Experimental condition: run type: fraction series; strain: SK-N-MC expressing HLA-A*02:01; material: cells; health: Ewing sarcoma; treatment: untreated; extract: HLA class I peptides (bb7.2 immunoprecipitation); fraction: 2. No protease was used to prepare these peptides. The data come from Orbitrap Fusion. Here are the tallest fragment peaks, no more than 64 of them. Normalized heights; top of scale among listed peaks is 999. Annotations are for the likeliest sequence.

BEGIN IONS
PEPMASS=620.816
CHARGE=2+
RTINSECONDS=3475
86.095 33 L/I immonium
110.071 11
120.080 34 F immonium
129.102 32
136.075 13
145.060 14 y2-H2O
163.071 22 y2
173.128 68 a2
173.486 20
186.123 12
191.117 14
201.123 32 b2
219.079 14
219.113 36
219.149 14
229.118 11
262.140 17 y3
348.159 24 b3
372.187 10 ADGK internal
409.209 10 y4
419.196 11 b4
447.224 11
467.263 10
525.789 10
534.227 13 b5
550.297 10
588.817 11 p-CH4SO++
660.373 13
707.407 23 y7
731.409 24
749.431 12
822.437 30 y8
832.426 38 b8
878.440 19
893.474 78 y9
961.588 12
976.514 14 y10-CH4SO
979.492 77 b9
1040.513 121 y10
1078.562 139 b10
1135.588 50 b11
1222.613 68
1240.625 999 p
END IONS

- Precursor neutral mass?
  It comes to 1239.617 Da, via (m/z − 1.00728) × 2.

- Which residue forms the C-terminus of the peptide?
  Serine, i.e. S.

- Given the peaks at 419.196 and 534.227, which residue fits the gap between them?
  The interval measures 115.031 and matches aspartate (D), residue mass 115.027.

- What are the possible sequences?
  SLM(ox)ADGKIFVGS - very strong

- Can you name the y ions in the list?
  y2, y3, y4, y7, y8, y9 and y10.

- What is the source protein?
  E3 ubiquitin-protein ligase ZFP91 (ZFP91, Q96JP5), residues 527 to 538.

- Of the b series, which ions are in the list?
  b2, b3, b4, b5, b8, b9, b10 and b11.

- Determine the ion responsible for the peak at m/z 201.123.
  Ion: b2. m/z: 201.123. Corresponds to the first 2 residues (SL), charge 1+.